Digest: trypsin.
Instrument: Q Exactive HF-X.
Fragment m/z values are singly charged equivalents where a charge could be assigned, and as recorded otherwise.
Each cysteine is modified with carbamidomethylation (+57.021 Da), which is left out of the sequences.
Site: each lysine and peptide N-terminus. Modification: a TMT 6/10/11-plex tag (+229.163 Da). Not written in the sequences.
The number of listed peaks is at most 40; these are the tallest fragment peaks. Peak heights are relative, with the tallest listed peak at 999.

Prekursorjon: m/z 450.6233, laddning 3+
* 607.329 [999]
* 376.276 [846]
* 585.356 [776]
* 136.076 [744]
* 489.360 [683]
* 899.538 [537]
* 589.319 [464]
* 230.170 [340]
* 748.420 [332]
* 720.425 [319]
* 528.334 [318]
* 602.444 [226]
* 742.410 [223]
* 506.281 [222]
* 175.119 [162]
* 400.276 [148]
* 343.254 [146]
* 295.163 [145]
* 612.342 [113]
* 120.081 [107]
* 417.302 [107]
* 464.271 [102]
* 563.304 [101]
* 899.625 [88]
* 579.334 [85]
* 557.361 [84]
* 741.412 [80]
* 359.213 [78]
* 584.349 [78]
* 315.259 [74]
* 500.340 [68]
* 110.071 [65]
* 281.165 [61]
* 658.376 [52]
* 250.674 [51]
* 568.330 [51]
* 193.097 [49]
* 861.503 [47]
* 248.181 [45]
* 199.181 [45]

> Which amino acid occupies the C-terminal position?
Lysine [K].

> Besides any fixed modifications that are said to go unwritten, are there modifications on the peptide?
No modifications to list.

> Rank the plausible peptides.
IGQGYLIK - firm

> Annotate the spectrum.
136.08 Y immonium, 230.17 tag ion, 315.26 a(1), 343.25 b(1), 376.28 y(1), 400.28 b(2), 489.36 y(2), 500.34 a(3), 528.33 b(3), 557.36 a(4), 568.33 b(4)-NH3, 585.36 b(4), 602.44 y(3), 720.43 a(5), 748.42 b(5), 861.50 b(6)

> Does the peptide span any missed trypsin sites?
No missed sites.